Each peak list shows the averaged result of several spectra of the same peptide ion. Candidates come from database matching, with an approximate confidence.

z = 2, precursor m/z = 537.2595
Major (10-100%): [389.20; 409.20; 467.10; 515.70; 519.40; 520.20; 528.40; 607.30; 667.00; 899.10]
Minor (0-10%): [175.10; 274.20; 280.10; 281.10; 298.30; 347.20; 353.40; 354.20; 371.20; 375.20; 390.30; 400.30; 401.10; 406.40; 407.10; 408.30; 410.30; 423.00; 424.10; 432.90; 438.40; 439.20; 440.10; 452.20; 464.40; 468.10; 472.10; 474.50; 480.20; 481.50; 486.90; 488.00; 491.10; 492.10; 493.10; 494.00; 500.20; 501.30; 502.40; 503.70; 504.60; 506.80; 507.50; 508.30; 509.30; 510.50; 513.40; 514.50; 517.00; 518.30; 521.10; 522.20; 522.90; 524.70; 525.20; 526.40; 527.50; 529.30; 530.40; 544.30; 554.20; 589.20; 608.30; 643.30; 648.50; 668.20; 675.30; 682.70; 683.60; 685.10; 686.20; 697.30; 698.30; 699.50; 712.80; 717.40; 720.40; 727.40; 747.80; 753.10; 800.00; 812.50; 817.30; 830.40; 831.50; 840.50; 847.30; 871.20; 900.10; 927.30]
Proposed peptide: C(+39.99)LPLSMDVR
Confidence in the match: 99%
Monoisotopic mass: 1072.5045 Da | Taxon: Rattus norvegicus | Residues the ladder does not order: C1-L2
Fragment matches:
| m/z | ion |
|---|---|
| 175.10 | y1 |
| 274.20 | y2 |
| 354.20 | b3 |
| 389.20 | y3 |
| 390.30 | y3 isotope |
| 409.20 | y7 2+ |
| 467.10 | b4 |
| 468.10 | b4 isotope |
| 520.20 | y4 |
| 521.10 | y4 isotope |
| 528.40 | precursor-H2O 2+ |
| 554.20 | b5 |
| 589.20 | y5-H2O |
| 607.30 | y5 |
| 608.30 | y5 isotope |
| 720.40 | y6 |
| 817.30 | y7 |
| 899.10 | b8 |
| 900.10 | b8 isotope |

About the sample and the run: The specimen is from Rattus norvegicus. Fragmentation technique: CID. MS2 resolution: low (0.5 m/z tolerance).